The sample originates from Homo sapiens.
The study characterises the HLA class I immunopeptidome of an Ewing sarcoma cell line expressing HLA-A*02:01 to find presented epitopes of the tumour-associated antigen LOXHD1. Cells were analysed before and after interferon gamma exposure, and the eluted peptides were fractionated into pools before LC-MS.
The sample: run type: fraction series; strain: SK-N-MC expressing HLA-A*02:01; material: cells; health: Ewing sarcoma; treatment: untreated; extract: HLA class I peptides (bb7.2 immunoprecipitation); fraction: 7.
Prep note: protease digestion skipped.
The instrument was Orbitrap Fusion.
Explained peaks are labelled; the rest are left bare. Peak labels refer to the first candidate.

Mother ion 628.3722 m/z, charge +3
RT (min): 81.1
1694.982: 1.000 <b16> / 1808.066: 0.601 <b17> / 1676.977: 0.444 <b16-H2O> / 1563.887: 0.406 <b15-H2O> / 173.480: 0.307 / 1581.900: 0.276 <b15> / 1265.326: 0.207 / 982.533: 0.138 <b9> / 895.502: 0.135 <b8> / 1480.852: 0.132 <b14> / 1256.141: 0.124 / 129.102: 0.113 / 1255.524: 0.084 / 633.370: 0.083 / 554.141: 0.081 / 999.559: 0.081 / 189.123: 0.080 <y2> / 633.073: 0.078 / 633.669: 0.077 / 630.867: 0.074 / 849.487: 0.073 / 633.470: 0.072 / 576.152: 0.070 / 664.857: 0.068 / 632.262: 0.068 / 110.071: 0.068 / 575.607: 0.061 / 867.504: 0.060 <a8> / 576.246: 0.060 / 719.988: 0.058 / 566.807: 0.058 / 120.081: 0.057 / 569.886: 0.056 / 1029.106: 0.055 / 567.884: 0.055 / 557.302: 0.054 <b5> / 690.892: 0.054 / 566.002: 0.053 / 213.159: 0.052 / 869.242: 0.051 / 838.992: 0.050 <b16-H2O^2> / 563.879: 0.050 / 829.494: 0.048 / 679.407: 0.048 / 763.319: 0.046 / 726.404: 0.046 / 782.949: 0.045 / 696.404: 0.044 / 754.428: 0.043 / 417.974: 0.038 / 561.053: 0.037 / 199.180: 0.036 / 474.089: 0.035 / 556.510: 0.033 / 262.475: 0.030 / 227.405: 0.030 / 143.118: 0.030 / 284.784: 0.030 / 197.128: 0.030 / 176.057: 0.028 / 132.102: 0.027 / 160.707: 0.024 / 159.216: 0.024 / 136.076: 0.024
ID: RLAESPQLSKGSLLTILG - probable, 90%
Molecular formula: C83H147N23O26
Backbone bonds with an ion: 7 of 17
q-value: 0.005
Protein's organism: Homo sapiens
Measured neutral mass: 1882.095 Da
Residues the ladder does not order: R1-S5, P6-L8, K10-L14